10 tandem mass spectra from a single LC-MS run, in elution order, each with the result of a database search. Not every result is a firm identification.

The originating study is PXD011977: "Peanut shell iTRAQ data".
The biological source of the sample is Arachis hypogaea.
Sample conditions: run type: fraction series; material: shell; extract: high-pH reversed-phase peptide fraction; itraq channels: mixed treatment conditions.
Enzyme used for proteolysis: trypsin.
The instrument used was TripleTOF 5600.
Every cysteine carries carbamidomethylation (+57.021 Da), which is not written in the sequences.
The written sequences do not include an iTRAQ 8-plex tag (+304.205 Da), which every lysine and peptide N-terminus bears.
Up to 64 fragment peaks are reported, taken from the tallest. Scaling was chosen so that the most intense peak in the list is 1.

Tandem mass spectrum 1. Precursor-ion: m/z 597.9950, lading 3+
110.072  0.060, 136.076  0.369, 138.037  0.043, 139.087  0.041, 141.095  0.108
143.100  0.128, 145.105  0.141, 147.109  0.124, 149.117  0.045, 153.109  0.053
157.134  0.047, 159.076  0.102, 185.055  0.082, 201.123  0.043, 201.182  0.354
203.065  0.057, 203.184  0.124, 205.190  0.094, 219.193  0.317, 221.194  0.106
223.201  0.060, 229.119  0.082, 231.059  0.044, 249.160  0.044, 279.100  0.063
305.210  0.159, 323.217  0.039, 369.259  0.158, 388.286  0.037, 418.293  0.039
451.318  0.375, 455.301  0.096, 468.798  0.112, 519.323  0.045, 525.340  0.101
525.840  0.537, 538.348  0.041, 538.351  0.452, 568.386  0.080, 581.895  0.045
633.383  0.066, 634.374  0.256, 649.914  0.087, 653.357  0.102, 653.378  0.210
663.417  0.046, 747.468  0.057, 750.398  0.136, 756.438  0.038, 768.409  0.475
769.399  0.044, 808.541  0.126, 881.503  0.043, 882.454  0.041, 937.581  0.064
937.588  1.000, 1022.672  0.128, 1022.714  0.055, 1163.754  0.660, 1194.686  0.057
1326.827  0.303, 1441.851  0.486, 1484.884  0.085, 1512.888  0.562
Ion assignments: no ion series assigned
Peptide candidates: unassigned

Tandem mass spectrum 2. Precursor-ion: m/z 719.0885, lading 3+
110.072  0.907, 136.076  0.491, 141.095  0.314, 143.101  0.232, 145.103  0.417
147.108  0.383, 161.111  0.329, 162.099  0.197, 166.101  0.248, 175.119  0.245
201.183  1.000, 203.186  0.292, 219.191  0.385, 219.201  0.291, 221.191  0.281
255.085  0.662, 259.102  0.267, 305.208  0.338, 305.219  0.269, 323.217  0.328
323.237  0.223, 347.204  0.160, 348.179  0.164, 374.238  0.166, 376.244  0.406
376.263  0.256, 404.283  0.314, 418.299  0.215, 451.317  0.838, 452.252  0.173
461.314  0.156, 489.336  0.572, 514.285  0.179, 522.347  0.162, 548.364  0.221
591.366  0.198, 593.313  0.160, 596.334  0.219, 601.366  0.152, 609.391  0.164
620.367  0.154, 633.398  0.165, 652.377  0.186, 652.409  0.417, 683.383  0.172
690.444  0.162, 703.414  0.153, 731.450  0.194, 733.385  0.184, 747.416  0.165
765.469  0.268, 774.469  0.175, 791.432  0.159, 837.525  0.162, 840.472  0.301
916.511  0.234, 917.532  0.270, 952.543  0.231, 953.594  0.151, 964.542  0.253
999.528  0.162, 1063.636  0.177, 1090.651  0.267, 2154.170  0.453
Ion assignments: no ion series assigned
Peptide candidates: no reliable match

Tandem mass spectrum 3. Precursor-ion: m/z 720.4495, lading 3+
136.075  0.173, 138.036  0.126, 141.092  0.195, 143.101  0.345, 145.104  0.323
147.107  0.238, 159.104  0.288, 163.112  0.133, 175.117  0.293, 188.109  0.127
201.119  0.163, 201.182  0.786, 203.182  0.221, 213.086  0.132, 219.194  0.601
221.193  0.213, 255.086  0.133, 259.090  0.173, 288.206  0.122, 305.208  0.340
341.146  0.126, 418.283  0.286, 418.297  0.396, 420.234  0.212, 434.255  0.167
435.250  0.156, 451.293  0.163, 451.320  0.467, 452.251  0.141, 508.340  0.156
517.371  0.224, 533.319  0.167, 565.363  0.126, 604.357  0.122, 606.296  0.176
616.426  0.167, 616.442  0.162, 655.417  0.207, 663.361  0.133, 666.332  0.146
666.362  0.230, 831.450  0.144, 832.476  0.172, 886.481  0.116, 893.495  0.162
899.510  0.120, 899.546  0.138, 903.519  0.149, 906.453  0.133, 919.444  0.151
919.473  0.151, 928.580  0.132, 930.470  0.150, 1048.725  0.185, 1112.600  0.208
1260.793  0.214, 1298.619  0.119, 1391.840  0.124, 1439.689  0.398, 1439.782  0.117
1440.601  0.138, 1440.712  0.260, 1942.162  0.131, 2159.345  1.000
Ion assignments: 451.320 y1; 508.340 y2; 655.417 y3; 899.546 y5; 418.297 b1; 517.371 b2; 616.426 b3; 1048.725 b4; 1260.793 b6; 1391.840 b7; 2159.345 parent
Peptide candidates:
* LVVKPDMLFGK [very high]
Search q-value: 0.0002

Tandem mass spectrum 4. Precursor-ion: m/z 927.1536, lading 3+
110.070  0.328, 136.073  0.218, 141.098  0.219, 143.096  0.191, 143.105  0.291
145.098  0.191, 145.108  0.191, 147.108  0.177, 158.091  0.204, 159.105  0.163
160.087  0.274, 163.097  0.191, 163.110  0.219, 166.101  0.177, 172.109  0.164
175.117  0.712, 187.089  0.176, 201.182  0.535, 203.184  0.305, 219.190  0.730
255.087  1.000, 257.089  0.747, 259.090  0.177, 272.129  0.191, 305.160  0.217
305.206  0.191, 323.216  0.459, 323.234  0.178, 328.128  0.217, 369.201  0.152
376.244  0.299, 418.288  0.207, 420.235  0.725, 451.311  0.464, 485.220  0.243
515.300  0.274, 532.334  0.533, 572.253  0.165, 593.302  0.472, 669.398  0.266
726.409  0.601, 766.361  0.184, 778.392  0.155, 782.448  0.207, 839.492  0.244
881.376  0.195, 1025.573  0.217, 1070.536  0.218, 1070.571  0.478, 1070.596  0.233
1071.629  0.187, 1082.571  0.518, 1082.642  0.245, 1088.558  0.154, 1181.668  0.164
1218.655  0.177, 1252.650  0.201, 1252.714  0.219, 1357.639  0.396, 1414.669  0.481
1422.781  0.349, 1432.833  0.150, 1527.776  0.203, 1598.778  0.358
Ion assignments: no ion series assigned
Peptide candidates: not identified

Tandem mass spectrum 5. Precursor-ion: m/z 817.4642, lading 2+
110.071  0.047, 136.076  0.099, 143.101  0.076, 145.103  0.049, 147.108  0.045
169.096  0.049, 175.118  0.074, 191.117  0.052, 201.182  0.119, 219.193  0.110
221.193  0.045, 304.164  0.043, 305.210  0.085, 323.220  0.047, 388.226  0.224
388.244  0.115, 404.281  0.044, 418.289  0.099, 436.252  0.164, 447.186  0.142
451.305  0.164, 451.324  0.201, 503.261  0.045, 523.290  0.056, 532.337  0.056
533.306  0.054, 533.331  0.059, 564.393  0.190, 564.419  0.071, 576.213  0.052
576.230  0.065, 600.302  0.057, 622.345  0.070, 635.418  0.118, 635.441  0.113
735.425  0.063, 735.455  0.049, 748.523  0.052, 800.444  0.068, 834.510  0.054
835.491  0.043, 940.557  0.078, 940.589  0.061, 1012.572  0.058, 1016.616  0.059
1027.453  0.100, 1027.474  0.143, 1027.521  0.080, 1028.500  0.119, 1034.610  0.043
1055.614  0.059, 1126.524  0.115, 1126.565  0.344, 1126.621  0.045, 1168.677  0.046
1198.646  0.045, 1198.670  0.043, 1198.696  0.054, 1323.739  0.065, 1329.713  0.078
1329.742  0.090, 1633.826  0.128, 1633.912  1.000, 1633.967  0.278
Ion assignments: no ion series assigned
Peptide candidates: not identified

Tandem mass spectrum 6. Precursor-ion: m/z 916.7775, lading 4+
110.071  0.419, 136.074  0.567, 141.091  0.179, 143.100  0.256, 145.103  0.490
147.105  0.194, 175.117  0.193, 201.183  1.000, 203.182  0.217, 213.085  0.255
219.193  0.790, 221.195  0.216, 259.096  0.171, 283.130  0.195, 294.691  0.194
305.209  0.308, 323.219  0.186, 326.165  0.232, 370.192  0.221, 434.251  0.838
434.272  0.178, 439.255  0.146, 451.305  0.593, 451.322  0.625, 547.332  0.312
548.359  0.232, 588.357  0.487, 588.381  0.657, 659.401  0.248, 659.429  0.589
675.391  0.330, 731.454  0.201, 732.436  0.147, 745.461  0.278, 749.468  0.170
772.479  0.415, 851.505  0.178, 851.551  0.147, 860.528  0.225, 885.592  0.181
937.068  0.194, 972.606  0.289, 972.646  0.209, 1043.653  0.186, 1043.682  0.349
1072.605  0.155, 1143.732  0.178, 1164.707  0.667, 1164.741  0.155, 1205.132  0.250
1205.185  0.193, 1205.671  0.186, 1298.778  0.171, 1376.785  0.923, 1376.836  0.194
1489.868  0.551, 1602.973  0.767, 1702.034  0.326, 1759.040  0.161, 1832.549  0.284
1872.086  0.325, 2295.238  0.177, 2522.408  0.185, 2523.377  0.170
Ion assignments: 451.322 y1; 588.381 y2; 294.691 y2 2+; 659.401 y3; 772.479 y4; 885.592 y5; 972.606 y6; 1043.653 y7; 434.251 b1; 547.332 b2; 675.391 b3; 1164.707 b5; 1376.785 b7; 1489.868 b8; 1602.973 b9; 1702.034 b10; 851.505 b10 2+; 1759.040 b11; 937.068 b12 2+; 2295.238 b16; 1205.132 b17 2+; 2522.408 b18; 213.085 int PD; 439.255 int PDLI; 110.071 imm(H); 136.074 imm(Y); 305.209 intact tag
Peptide candidates:
* ELQGKPDLIVGNYSDGNIVASLLAHK [very high]
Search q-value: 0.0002

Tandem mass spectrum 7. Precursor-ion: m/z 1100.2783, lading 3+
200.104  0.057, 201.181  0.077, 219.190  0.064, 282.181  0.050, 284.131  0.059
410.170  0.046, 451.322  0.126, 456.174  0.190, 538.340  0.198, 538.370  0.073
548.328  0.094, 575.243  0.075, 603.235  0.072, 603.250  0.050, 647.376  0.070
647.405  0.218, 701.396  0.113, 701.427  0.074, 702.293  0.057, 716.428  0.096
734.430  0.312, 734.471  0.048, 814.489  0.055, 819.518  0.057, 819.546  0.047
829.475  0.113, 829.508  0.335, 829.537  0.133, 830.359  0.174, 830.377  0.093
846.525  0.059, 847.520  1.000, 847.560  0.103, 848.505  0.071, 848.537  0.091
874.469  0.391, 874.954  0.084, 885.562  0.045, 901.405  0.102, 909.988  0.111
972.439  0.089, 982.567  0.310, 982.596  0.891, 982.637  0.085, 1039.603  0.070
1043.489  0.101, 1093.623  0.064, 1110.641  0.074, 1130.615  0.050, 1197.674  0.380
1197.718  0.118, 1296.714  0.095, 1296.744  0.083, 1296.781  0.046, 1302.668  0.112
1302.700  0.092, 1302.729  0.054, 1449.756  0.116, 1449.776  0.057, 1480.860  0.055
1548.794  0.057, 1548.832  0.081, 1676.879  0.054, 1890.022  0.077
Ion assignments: 451.322 y1; 538.340 y2; 701.427 y3; 814.489 y4; 982.596 y6; 1110.641 y7; 1197.674 y8; 1296.744 y9; 1480.860 y11; 548.328 b3; 647.405 b4; 734.430 b5; 847.520 b6; 1130.615 b9; 1302.700 b11; 1449.756 b12; 1548.832 b13; 1676.879 b14; 1890.022 b17; 1093.623 y7-NH3; 716.428 b5-H2O; 829.508 b6-H2O; 819.518 a6; 200.104 int QA; 282.181 int PAL; 456.174 int PGEGD
Peptide candidates:
* GSVVSIPGEGDFVQAAALVSQPALYSK [very high]
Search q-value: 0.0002

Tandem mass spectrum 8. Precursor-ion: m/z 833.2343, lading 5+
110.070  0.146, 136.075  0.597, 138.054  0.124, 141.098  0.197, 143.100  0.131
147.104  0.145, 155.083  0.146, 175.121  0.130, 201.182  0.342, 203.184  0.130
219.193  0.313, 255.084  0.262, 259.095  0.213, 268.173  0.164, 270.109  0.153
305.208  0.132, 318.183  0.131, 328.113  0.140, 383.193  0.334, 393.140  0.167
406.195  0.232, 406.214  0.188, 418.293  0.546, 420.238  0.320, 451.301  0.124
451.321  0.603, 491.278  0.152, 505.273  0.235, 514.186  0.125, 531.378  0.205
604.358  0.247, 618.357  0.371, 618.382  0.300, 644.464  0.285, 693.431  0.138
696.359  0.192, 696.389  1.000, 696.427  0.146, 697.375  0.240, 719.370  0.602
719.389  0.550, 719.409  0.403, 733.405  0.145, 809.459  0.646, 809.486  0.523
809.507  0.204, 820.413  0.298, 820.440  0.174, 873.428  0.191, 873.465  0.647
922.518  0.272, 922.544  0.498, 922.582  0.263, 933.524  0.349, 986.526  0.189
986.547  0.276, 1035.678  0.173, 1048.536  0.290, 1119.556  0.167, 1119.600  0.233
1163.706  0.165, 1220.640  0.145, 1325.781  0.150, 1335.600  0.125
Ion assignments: 451.321 y1; 1325.781 y9; 420.238 b1; 491.278 b2; 604.358 b3; 719.389 b4; 873.465 b6; 986.547 b7; 270.109 int DPG; 318.183 int LGF; 383.193 int LDPG; 393.140 int YND; 110.070 imm(H); 136.075 imm(Y)
Peptide candidates:
* DALDPGLIFDAGYNDYLGFLCTTPGIDIHEIK [high]
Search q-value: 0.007

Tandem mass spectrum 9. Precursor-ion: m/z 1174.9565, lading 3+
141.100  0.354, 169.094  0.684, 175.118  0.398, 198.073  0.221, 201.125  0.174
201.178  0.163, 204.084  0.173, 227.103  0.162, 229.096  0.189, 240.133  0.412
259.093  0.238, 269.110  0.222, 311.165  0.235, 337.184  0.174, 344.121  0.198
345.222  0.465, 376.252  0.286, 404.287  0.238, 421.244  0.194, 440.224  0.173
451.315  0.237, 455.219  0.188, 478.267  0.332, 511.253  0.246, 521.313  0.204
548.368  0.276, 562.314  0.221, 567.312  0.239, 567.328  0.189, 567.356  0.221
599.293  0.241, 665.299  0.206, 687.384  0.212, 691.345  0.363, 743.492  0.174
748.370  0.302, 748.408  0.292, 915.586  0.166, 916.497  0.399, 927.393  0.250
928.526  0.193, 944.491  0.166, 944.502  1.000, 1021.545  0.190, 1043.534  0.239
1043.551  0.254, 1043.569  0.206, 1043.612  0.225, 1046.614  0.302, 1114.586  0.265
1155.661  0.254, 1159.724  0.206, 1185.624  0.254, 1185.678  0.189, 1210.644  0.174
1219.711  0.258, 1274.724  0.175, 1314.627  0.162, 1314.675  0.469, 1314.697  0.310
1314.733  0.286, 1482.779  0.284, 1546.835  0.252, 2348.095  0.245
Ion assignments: 175.118 y1; 743.492 y6; 1046.614 y9; 1274.724 y11; 376.252 b1; 562.314 b3; 691.345 b4; 748.370 b5; 944.502 b7; 1043.569 b8; 1114.586 b9; 1185.624 b10; 1314.675 b11; 1482.779 b13; 240.133 int PAA; 337.184 int PAAP; 567.312 int PVVAAE
Peptide candidates:
* AGEEGPVVAAEPAAPAIGEPMDIMTALQLTLR [high]
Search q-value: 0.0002; Protein match: 40S ribosomal protein S12 (Ahy_A10g048814, A0A445B5Y6)
Probably co-isolated: VYPELDVVGGNVVTMYQAENLIQAGVDGLR [z=3] - 345.222 y3; 687.384 y7; 928.526 y9; 1021.545 b6; 1546.835 b12

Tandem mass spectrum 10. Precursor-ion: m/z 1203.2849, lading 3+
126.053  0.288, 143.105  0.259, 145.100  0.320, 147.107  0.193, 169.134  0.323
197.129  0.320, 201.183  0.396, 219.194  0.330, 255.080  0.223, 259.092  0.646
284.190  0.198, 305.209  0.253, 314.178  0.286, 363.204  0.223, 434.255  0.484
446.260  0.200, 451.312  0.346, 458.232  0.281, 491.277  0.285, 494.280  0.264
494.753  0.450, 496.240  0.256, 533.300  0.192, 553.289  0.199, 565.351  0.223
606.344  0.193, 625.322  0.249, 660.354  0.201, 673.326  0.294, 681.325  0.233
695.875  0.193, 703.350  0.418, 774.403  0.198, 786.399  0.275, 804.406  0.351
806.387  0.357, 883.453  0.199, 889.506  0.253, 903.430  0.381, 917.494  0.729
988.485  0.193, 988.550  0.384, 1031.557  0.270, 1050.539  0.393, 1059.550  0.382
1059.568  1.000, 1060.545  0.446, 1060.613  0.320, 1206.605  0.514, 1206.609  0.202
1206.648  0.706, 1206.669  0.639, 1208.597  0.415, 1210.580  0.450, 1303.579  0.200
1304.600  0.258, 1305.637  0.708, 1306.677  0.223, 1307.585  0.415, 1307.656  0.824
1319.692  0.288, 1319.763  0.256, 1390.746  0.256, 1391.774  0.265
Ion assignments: no ion series assigned
Peptide candidates: none found